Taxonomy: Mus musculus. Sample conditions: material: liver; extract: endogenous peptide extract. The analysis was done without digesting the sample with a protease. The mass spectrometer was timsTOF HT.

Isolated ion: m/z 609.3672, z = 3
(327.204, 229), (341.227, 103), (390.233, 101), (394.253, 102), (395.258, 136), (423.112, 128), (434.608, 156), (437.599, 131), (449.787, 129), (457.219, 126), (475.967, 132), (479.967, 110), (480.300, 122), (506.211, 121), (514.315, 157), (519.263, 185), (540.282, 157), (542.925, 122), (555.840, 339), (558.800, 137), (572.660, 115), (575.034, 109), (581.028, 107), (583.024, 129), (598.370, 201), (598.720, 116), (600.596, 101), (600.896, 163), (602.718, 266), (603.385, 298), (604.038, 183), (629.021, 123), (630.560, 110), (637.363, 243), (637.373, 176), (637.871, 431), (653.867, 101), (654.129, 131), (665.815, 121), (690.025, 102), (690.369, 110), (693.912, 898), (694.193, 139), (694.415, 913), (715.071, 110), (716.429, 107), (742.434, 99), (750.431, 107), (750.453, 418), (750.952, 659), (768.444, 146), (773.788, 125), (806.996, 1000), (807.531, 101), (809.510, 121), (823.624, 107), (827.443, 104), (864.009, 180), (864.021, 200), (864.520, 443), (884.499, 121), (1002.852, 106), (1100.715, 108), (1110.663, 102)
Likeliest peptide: VNLLIYLLNKKFYGK
Confidence in the match: almost certain
PTMs: none | Molecular formula: C90H144N20O20 | Share of listed intensity explained: 40% | Protein's organism: Mus musculus | Residues whose order the peaks leave open: N9-K15
Assigned peaks:
- 327.20: b3+
- 555.84: y9++
- 637.37: y10++
- 693.91: y11++
- 694.42: y11++ M+1
- 716.43: b6+
- 750.45: y12++
- 750.95: y12++ M+1
- 807.00: y13++
- 864.02: y14++
- 884.50: y7+
- 1110.66: y9+